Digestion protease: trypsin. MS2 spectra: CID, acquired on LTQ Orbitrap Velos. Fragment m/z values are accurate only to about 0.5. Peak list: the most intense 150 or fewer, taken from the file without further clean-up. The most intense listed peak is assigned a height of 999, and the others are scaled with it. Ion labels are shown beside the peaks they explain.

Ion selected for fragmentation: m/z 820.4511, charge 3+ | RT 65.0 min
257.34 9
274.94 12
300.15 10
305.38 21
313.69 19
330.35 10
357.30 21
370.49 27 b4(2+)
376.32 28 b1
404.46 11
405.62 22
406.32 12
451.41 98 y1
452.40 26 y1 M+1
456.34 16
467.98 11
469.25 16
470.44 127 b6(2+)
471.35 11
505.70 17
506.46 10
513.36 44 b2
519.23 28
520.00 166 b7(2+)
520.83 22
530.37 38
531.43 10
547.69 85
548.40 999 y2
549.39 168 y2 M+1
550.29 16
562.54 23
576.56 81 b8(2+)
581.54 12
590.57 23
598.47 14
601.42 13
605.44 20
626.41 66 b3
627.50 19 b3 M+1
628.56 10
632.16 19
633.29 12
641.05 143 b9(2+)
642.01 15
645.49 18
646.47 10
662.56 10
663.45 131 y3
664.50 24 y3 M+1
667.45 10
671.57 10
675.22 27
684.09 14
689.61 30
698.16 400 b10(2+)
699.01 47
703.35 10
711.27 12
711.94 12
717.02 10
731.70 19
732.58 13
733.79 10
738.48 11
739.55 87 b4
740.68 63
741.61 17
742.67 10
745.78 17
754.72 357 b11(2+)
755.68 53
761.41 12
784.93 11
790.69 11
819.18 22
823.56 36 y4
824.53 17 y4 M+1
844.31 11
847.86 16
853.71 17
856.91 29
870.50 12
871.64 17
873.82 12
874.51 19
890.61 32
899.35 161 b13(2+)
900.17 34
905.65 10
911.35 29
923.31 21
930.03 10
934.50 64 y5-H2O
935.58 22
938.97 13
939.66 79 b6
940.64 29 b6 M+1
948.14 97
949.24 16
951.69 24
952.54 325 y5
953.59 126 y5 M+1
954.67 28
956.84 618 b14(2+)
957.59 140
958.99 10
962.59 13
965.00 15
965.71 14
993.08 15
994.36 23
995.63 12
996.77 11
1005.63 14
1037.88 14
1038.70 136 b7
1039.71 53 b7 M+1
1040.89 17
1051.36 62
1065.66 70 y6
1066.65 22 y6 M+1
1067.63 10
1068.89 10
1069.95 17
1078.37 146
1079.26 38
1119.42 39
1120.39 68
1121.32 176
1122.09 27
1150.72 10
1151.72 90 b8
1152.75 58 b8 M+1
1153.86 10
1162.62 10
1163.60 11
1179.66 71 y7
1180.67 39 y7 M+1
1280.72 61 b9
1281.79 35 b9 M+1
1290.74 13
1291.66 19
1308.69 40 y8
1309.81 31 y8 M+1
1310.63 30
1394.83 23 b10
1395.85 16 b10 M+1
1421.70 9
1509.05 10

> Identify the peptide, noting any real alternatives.
[+304.2054]-AHLLAEVIENLEC[+57.0215]DPK[+304.2054] (confident)

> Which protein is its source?
m7GpppX diphosphatase (Dcps, Q8K4F7, Rattus norvegicus), residues 294 to 309.

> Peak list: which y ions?
y1, y2, y3, y4, y5, y6, y7 and y8.